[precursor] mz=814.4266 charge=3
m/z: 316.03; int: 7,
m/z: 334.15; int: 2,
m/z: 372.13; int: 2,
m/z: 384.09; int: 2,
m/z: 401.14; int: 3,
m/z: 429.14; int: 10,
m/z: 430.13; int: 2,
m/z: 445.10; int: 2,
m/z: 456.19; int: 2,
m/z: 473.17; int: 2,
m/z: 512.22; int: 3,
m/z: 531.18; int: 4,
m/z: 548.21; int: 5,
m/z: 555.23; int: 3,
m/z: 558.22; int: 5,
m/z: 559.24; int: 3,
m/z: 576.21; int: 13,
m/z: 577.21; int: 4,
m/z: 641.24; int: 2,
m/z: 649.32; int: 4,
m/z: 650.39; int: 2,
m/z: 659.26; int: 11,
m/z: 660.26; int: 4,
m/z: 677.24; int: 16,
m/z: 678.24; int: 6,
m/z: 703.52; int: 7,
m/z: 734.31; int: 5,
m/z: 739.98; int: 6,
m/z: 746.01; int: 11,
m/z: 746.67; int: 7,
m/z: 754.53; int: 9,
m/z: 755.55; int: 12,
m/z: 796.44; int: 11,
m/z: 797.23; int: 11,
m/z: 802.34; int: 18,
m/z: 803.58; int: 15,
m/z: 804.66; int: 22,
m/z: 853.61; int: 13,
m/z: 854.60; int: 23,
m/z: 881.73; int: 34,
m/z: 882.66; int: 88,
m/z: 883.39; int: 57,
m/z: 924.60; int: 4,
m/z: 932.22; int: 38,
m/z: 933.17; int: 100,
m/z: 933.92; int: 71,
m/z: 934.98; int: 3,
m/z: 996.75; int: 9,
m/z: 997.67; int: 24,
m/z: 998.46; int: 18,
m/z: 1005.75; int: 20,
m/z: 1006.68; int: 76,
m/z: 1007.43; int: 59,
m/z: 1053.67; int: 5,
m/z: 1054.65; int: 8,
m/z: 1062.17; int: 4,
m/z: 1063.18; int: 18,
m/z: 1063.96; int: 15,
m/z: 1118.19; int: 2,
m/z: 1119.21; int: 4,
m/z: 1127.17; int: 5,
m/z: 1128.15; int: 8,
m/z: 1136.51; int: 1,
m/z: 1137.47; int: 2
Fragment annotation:
755.55: y14^2+
854.60: y16^2+ +VV
882.66: y17^2+ +G
933.92: y18^2+ +T
1006.68: y19^2+ +F
1128.15: y21^2+ +EL
316.03: b3 +GEE
429.14: b4 +L
576.21: b5 +F
677.24: b6 +T
734.31: b7 +G
932.22: b9 +VV
1054.65: y20-H2O^2+
659.26: b6-H2O
430.13: b4 iso1
577.21: b5 iso1
660.26: b6-H2O iso1
678.24: b6 iso1
Candidate sequences:
* GEELFTGVVPILVELDGDVNGHK(+4), probability 90%
Elemental formula: C109H169[2H]4N27O36; Error: -8.5 ppm; Intensity explained: 42%; Species: Aequorea victoria; Precursor neutral mass: 2440.258 Da; Residues the ladder does not order: G1-E2, P10-K23

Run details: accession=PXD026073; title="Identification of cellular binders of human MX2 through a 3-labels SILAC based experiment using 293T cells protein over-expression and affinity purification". The biological source of the sample is Homo sapiens. Sample conditions: strain: 293T; material: cell lysate; extract: streptavidin affinity purification. Enzyme used for proteolysis: trypsin. Instrument: LTQ Orbitrap Velos. Fragment tolerance: 0.5 m/z.